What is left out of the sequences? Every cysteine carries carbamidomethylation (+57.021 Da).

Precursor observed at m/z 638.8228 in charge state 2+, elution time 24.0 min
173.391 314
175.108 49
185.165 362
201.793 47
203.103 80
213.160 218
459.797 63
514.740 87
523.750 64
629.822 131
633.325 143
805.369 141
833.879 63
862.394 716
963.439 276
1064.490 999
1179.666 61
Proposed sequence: LVTTGGDTELDR - very likely
Modifications: none | Elemental formula: C52H89N15O22 | Calculated mass: 1275.6307 Da | Precursor mass error: +0.3 ppm | Matched intensity: 83% | Bonds covered: 5 of 11
Fragment annotation: 1064.490 y10, 862.394 y8, 185.165 a2, 963.439 y9, 213.160 b2, 633.325 y5, 805.369 y7, 629.822 prec-H2O^2, 203.103 int. TT, 523.750 y10-H2O^2, 175.108 int. TT-CO

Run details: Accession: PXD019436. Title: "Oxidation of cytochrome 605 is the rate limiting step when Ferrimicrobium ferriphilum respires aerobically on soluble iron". Organism(s): Ferrimicrobium acidiphilum DSM 19497. Experimental condition: run type: fraction series; strain: DSM 19497; material: cells; fraction: basic reverse phase fraction 04. The proteins had been digested by trypsin. Acquisition: HCD on Orbitrap Fusion.